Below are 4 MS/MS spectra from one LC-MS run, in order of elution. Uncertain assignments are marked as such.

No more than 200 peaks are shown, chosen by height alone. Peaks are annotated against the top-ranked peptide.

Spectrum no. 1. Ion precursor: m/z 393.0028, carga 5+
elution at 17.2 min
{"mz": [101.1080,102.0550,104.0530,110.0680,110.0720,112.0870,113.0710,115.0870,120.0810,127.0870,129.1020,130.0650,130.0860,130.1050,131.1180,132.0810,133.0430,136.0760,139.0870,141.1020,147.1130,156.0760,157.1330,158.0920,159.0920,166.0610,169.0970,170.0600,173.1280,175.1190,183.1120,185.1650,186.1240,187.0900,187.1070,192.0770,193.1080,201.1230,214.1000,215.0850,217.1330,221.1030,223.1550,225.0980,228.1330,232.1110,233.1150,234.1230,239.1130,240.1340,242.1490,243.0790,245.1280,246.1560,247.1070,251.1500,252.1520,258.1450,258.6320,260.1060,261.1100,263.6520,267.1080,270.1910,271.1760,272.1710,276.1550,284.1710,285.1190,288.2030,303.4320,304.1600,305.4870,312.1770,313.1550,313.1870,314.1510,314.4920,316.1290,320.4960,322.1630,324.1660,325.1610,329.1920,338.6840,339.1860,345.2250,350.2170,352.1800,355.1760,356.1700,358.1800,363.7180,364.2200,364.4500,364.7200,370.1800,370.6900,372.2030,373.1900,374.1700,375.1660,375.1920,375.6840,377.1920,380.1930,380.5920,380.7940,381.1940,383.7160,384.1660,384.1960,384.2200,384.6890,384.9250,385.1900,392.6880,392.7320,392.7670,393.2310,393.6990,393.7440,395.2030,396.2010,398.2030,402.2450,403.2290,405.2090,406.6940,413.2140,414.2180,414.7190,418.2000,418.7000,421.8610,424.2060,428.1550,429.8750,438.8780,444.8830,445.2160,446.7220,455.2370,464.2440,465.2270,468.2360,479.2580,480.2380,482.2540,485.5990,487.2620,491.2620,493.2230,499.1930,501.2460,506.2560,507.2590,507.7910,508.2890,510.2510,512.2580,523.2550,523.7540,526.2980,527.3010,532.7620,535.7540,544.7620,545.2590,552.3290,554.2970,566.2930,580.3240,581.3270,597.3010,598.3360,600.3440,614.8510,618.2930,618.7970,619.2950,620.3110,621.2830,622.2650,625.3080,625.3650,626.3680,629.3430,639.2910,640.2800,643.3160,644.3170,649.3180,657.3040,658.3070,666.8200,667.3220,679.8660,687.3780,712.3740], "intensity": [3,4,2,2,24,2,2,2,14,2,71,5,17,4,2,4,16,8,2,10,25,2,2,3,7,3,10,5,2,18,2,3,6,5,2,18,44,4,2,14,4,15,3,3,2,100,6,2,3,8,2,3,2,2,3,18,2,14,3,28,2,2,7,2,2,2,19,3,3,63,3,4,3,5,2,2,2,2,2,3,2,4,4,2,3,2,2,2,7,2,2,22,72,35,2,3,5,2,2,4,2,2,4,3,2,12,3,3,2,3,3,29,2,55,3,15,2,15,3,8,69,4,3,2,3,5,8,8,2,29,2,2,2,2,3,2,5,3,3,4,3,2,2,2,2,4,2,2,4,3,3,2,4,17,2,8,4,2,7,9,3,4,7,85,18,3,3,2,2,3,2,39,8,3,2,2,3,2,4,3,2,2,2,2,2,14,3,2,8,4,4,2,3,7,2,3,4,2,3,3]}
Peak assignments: 175.1190 y1; 304.1600 y2; 405.2090 y3; 506.2560 y4; 643.3160 y5; 322.1630 y5++; 414.7190 y6++; 480.2380 y7++; 320.4960 y7+++; 544.7620 y8++; 618.2930 y9++; 666.8200 y10++; 444.8830 y10+++; 186.1240 b2; 372.2030 b3; 501.2460 b4; 629.3430 b5; 158.0920 y1-NH3; 625.3080 y5-H2O; 313.1550 y5-H2O++; 535.7540 y8-H2O++; 169.0970 b2-NH3; 355.1760 b3-NH3; 101.1080 immonium K; 102.0550 immonium E; 104.0530 immonium M; 110.0720 immonium H; 112.0870 immonium R-NH3; 120.0810 immonium F; 159.0920 immonium W; 445.2160 y10+++ 13C; 507.2590 y4 13C; 545.2590 y8++ 13C; 618.7970 y9++ 13C; 619.2950 y9++ 13C2; 644.3170 y5 13C; 667.3220 y10++ 13C
Peptide: GKWEKPFEMK(+57.02)HTTER
Confidence in the match: speculative, 20%
Not ruled out: GKWEKPFEM(+57.02)KHTTER (speculative, 10%)
Measured neutral mass: 1959.978 Da

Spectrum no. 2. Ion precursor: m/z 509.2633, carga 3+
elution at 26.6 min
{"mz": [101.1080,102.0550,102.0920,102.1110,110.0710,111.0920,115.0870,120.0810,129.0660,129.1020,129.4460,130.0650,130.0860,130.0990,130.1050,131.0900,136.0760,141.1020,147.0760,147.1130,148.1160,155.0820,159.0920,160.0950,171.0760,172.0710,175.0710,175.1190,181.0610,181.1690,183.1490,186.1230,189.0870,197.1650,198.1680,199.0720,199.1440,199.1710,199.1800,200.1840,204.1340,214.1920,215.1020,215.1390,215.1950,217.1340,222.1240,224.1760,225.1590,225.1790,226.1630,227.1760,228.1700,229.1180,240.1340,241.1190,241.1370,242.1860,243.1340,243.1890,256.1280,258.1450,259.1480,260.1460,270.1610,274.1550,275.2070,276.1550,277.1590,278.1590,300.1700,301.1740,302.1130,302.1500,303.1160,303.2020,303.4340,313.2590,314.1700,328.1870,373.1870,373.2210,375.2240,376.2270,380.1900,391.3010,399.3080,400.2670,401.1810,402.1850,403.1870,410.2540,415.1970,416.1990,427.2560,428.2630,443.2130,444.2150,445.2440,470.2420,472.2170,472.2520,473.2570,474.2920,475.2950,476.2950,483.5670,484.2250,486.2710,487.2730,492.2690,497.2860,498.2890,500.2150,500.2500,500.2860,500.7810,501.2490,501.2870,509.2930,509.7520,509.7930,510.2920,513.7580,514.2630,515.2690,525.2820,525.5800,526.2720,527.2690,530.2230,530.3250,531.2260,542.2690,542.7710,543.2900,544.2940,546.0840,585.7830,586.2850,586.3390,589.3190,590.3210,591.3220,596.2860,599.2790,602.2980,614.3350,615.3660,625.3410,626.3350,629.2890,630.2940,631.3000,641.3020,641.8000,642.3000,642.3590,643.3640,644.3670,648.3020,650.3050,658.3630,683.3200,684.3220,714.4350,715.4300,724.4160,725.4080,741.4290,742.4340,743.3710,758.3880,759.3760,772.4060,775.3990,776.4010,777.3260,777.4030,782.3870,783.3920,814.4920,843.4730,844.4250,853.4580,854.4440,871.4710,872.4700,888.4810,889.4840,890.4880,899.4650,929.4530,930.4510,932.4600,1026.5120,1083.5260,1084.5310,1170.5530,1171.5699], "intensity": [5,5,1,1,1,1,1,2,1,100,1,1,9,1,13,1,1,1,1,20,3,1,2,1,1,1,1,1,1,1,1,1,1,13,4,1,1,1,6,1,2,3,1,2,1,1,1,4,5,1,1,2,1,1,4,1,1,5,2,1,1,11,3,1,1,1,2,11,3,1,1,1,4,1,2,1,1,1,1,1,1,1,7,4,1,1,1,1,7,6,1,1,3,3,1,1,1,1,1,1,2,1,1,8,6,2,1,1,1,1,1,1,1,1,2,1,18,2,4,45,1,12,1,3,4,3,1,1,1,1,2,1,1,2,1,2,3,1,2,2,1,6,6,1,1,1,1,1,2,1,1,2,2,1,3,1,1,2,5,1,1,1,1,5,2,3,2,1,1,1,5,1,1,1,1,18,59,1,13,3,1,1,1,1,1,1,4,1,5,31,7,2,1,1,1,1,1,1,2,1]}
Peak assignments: 147.1130 y1; 275.2070 y2; 596.2860 y4; 683.3200 y5; 782.3870 y6; 929.4530 y7; 1026.5120 y8; 513.7580 y8++; 1083.5260 y9; 542.2690 y9++; 1170.5530 y10; 585.7830 y10++; 650.3050 y11++; 227.1760 b2; 843.4730 b8; 129.1020 y1-H2O; 130.0860 y1-NH3; 641.3020 y11-H2O++; 199.1800 a2; 101.1080 immonium K; 102.0550 immonium E; 120.0810 immonium F; 102.1110 immonium K 13C; 131.0900 y1-NH3 13C; 148.1160 y1 13C; 200.1840 a2 13C; 514.2630 y8++ 13C; 542.7710 y9++ 13C; 586.2850 y10++ 13C; 641.8000 y11-H2O++ 13C; 642.3000 y11-H2O++ 13C2; 684.3220 y5 13C; 783.3920 y6 13C; 930.4510 y7 13C; 1084.5310 y9 13C
Peptide: ILESGPFVSC(+119.00)VKK
Confidence in the match: tentative, 40%
Measured neutral mass: 1524.768 Da

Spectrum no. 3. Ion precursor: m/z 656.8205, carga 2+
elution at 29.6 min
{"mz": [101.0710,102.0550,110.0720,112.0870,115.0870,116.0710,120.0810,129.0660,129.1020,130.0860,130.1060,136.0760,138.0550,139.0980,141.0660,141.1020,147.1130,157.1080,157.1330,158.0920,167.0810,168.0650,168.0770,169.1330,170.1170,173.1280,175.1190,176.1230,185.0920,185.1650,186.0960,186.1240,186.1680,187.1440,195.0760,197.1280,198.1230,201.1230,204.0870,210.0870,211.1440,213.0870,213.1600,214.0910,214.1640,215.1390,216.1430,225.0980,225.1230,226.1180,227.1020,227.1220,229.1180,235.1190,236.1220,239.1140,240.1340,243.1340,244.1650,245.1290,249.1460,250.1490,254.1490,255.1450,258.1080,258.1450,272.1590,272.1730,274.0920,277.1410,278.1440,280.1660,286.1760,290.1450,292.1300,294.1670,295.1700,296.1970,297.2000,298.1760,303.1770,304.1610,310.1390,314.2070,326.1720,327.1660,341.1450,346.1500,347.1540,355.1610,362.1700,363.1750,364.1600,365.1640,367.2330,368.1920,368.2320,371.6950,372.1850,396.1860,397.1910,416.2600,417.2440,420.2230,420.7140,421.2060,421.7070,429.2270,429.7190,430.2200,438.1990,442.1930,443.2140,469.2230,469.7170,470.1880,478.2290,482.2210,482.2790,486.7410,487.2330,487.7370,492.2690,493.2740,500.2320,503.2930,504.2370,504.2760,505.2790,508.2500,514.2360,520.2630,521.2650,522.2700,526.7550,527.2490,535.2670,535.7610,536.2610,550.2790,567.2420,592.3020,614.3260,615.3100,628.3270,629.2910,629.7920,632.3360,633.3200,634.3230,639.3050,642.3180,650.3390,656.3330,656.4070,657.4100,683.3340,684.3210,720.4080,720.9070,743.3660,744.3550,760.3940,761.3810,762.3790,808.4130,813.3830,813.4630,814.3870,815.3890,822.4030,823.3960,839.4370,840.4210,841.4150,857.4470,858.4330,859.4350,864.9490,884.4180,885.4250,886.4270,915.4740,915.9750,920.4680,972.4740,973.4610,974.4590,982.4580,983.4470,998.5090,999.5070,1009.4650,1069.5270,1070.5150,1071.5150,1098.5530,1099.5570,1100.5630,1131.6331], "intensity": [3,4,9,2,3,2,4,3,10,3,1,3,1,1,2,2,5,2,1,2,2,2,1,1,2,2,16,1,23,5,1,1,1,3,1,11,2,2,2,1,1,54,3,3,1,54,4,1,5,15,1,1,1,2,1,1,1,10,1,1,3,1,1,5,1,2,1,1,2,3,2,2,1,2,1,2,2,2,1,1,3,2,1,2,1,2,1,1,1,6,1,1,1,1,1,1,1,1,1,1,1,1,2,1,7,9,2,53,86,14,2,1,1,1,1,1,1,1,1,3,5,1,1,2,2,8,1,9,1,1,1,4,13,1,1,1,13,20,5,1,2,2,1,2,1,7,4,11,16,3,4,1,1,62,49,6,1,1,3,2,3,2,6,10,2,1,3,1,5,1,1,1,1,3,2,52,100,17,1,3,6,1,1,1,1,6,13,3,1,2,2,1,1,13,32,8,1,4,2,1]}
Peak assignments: 175.1190 y1; 304.1610 y2; 417.2440 y3; 504.2760 y4; 633.3200 y5; 761.3810 y6; 858.4330 y7; 429.7190 y7++; 973.4610 y8; 487.2330 y8++; 1070.5150 y9; 535.7610 y9++; 592.3020 y10++; 243.1340 b2; 157.1080 y1-H2O; 158.0920 y1-NH3; 615.3100 y5-H2O; 743.3660 y6-H2O; 744.3550 y6-NH3; 372.1850 y6-H2O++; 840.4210 y7-H2O; 420.7140 y7-H2O++; 421.2060 y7-NH3++; 478.2290 y8-H2O++; 526.7550 y9-H2O++; 527.2490 y9-NH3++; 225.1230 b2-H2O; 102.0550 a1; 215.1390 a2; 173.1280 SI-CO internal; 185.0920 PD-CO internal; 198.1230 PQ-CO internal; 201.1230 SI internal; 211.1440 LP internal; 213.0870 PD internal; 226.1180 PQ internal; 258.1080 QE internal; 310.1390 PDP internal; 326.1720 LPD internal; 341.1450 DPQ internal; 355.1610 PQE internal; 438.1990 PDPQ internal; 442.1930 PQES internal; 470.1880 DPQE internal; 567.2420 PDPQE internal; 684.3210 PQESIQ(+0.98) internal; 101.0710 immonium Q; 112.0870 immonium R-NH3; 176.1230 y1 13C; 186.0960 PD-CO internal 13C; 214.0910 PD internal 13C; 216.1430 a2 13C; 227.1220 PQ internal 13C; 421.7070 y7-NH3++ 13C; 430.2200 y7++ 13C; 487.7370 y8++ 13C; 505.2790 y4 13C; 536.2610 y9++ 13C; 634.3230 y5 13C; 762.3790 y6 13C; 859.4350 y7 13C; 974.4590 y8 13C; 1071.5150 y9 13C
Peptide: ELPDPQESIQ(+0.98)R
Confidence in the match: firm, 98%
Mass error: -3.2 ppm | Explained intensity: 53% | Cleavages seen: 10 of 10 | Protein's organism: Bos taurus | Measured neutral mass: 1311.626 Da | Order not shown by the fragments: none

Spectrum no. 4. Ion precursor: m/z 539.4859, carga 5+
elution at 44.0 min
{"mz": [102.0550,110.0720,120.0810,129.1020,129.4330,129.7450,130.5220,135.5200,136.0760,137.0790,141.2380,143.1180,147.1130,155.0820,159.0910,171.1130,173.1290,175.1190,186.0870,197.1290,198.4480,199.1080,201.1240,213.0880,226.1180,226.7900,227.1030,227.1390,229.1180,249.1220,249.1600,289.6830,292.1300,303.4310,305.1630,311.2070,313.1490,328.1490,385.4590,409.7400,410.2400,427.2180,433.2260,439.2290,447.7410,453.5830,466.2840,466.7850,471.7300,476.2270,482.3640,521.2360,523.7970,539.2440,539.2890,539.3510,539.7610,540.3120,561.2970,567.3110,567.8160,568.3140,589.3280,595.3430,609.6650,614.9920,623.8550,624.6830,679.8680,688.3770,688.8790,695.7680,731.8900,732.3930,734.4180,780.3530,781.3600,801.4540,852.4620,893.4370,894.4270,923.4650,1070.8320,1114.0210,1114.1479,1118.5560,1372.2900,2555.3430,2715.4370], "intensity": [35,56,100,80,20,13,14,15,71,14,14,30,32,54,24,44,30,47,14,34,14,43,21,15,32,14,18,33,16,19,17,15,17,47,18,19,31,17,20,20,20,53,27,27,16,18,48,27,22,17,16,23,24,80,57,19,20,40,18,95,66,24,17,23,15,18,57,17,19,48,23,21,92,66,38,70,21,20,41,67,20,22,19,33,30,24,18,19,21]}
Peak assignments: 175.1190 y1; 409.7400 y6++; 466.2840 y7++; 523.7970 y8++; 567.3110 y9++; 623.8550 y10++; 688.3770 y11++; 731.8900 y12++; 852.4620 y15++; 171.1130 b2; 780.3530 b7; 893.4370 b8; 1118.5560 b11; 801.4540 y6-NH3; 679.8680 y11-NH3++; 143.1180 a2; 226.1180 PGA internal; 102.0550 immonium E; 110.0720 immonium H; 410.2400 y6++ 13C; 466.7850 y7++ 13C; 567.8160 y9++ 13C; 568.3140 y9++ 13C2; 688.8790 y11++ 13C; 732.3930 y12++ 13C; 781.3600 b7 13C
Peptide: AVEHLDDLPGALSELSDLHAHK(+57.02)LR
Confidence in the match: speculative, 25%
Not ruled out: AVEHLDDLPGALSELSDLHAH(+57.02)KLR (speculative, 25%); AVEHLDDLPGALSELSDLH(+57.02)AHKLR (speculative, 25%)
Measured neutral mass: 2692.393 Da

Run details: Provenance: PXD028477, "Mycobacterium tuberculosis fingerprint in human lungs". Species in the dataset: Homo sapiens and Mycobacterium tuberculosis H37Rv. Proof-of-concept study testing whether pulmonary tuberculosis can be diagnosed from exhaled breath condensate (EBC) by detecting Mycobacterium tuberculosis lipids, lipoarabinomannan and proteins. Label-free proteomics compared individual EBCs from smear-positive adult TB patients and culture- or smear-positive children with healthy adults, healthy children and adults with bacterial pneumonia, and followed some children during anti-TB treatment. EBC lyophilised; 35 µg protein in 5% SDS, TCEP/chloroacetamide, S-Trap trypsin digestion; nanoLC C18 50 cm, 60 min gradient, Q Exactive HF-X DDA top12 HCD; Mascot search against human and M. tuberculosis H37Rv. Sample conditions: material: exhaled breath condensate; extract: total protein, trypsin digest. Digestion was done with trypsin. The experiment used Q Exactive HF-X as its mass spectrometer.